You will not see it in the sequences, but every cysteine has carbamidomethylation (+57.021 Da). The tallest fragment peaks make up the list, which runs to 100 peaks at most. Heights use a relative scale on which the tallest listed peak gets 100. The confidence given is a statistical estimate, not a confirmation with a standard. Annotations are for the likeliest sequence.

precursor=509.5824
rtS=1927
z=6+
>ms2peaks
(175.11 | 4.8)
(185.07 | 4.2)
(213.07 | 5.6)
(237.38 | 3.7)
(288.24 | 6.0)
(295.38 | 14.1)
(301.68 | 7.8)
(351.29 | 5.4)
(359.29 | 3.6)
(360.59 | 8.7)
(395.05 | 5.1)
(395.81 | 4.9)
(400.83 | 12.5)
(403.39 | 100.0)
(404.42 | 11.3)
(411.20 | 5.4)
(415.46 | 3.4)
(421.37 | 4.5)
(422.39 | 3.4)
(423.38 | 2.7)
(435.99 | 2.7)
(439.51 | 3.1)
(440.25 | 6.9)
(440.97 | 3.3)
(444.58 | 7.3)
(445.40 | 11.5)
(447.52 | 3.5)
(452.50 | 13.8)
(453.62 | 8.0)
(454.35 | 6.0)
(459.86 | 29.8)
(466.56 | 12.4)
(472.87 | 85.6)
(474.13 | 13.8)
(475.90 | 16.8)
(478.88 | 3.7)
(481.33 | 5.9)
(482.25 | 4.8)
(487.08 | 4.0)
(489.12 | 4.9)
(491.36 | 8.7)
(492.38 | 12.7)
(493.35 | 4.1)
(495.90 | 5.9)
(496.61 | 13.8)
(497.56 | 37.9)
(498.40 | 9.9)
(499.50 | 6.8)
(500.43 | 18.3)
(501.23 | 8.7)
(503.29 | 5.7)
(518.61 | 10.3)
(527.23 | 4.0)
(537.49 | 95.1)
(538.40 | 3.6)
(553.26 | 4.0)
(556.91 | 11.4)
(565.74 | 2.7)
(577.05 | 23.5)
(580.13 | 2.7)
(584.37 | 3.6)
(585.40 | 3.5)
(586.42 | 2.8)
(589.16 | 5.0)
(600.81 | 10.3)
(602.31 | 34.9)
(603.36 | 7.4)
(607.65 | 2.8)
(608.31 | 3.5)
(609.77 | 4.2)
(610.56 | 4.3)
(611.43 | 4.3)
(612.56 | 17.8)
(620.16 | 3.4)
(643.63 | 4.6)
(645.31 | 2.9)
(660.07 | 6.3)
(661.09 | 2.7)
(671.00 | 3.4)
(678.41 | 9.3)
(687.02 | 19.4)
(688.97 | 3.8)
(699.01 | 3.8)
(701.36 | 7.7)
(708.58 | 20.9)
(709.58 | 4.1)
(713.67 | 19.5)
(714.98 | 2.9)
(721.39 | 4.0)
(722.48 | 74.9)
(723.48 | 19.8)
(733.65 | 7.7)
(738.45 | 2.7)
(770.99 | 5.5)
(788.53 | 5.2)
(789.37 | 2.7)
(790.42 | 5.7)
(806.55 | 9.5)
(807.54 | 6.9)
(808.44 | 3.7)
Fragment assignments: y1 (175.11), y8++ (492.38), y14+++ (537.49), b6 (602.31), b6 M+1 (603.36), y17+++ (612.56), b13++ (687.02), y12++ (708.58), b14++ (722.48)
Peptide: GDTVDNDHHNLPGAPPPGMFLRPAHSFR
Conf.: highly likely
Modified residues: none; Calculated mass: 3051.4522 Da; Share of listed intensity explained: 26%; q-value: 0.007; Source protein: Mitochondrial SSU ribosomal protein (Tb11.02.0130, Q386Q7); Location: 129-156; Precursor neutral mass: 3051.451 Da; Residues the ladder does not order: G1-N6, D7-L11, P12-G13, P17-F20, L21-F27

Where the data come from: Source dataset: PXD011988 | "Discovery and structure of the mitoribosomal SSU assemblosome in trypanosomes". Species: Trypanosoma brucei brucei TREU927. The sample: strain: TREU927; material: affinity-purified mitoribosomal small subunit assembly intermediate. The peptides result from digestion with trypsin. The instrument used was LTQ Orbitrap Elite. The fragment scans are low resolution (about ±0.5 m/z).